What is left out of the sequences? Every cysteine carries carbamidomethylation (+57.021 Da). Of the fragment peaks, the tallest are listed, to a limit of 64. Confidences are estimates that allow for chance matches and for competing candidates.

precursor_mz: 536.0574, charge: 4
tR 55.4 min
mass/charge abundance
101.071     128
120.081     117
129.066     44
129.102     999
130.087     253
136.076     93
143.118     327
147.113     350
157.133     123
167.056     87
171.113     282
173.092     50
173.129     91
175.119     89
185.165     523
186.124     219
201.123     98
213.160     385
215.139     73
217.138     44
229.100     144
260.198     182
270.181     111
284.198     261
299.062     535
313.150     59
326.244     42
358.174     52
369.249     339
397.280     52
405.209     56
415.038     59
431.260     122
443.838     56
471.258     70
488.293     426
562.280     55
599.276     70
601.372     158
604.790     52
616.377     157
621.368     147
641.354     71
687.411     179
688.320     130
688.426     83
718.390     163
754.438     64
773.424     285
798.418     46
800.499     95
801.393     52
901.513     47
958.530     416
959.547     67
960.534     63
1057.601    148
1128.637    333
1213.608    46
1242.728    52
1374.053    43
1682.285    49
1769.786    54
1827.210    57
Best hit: SKDGQTALVLAVGKGDLPMIK
Match confidence: 0.99
Molecular formula: C94H165N25O29S; Precursor mass error: +3.7 ppm; Cleavages seen: 11 of 20; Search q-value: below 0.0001
Ions assigned:
* 147.11 = y_1
* 260.20 = y_2
* 488.29 = y_4
* 601.37 = y_5
* 773.42 = y_7
* 901.51 = y_8
* 958.53 = y_9
* 1057.60 = y_10
* 1128.64 = y_11
* 621.37 = y_12^2+
* 688.32 = b_7
* 129.10 = y_1-18
* 130.09 = y_1-17
* 471.26 = y_4-17
* 754.44 = y_15-17^2+
* 313.15 = b_3-18
* 599.28 = b_6-18
* 284.20 = int ALV
* 326.24 = int LVL
* 358.17 = int GQTA
* 397.28 = int ALVL
* 101.07 = immonium Q

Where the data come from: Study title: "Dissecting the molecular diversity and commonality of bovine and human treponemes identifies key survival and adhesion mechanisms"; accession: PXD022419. The sample: material: cell pellet. Enzyme: trypsin. Mass spectrometer used: Q Exactive.